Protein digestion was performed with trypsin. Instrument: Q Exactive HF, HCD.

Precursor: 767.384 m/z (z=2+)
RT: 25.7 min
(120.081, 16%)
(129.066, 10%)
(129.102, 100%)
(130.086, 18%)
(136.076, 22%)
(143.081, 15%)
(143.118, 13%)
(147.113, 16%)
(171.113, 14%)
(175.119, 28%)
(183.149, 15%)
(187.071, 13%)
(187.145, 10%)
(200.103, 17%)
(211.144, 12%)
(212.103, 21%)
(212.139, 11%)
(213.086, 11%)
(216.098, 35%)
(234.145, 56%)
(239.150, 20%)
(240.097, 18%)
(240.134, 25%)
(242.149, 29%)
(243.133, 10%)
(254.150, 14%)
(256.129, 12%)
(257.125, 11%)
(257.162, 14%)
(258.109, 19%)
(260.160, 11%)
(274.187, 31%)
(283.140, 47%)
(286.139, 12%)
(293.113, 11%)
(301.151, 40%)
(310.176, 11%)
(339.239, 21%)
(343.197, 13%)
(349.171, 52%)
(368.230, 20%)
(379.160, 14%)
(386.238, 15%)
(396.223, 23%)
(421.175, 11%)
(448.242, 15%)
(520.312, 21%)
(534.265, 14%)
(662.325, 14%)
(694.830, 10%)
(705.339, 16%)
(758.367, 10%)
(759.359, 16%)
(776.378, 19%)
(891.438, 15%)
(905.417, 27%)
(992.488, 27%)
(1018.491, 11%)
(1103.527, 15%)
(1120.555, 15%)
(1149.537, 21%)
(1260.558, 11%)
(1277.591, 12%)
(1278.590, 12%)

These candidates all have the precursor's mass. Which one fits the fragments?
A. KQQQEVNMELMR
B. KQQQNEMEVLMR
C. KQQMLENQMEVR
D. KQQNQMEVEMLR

Pick C, KQQMLENQMEVR.

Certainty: strong, 90%
Peak assignments: 274.187 is y2 | 175.119 is y1 | 905.417 is y7 | 240.134 is b2-17 | 1149.537 is y9 | 239.150 is b2-18 | 776.378 is y6 | 759.359 is y6-17 | 534.265 is y4 | 662.325 is y5 | 257.162 is b2 | 1278.590 is y10 isotope | 1277.591 is y10 | 1260.558 is b10 | 1018.491 is y8 | 758.367 is parent-18^2 | 694.830 is y11-17^2